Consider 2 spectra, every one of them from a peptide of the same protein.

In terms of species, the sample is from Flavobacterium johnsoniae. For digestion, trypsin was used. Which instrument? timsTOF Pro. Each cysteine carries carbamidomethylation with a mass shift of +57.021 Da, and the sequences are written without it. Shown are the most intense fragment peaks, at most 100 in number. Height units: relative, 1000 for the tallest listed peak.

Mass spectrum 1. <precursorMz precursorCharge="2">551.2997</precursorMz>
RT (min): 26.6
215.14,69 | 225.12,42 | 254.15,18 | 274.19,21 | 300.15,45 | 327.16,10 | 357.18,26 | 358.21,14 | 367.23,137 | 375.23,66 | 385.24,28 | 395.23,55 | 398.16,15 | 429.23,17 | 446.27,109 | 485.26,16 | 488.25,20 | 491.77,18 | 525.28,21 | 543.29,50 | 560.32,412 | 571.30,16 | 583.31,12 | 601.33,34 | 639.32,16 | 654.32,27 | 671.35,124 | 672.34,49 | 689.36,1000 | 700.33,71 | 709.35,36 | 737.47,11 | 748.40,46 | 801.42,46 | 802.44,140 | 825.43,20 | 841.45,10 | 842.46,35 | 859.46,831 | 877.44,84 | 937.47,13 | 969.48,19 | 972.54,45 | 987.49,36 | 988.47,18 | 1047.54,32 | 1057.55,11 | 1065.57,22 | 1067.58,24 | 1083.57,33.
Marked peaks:
215.14,a2
225.12,b2-18
274.19,y2
300.15,b3
358.21,y3-17
375.23,y3
395.23,b4-18
446.27,y4
543.29,y5-17
560.32,y5
671.35,y6-18
672.34,y6-17
689.36,y6
709.35,b7-18
802.44,y7
841.45,y8-18
859.46,y8
972.54,y9
Sequences that fit:
1. ELGIENATVR - 99%

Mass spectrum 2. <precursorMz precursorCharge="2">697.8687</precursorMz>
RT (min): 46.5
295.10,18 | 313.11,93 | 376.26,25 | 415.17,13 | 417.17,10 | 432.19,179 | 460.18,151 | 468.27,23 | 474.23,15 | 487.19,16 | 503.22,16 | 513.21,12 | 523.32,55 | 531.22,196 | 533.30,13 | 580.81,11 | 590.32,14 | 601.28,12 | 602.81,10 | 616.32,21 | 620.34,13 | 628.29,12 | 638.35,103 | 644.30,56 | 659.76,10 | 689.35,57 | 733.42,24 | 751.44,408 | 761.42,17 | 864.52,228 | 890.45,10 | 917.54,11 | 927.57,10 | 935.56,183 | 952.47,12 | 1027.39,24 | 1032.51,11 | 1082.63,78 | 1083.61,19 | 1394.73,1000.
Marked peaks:
295.10,b3-18
313.11,b3
376.26,y3
432.19,a4
460.18,b4
468.27,y8(2+)
503.22,a5
513.21,b5-18
523.32,y4
531.22,b5
533.30,y9-17(2+)
590.32,y10-17(2+)
620.34,y5-18
638.35,y5
644.30,b6
689.35,prec-17(2+)
733.42,y6-18
751.44,y6
864.52,y7
917.54,y8-18
935.56,y8
1082.63,y9
1394.73,prec
Sequences that fit:
1. [Gln->pyro-Glu]-QSNFAILDFTKK - 99%

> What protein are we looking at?
Phosphoenolpyruvate carboxykinase (ATP) (pckA, A5FK68).

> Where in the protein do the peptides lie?
ELGIENATVR (15-24), QSNFAILDFTKK (175-186).

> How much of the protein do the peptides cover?
22 of 534 residues covered (4%).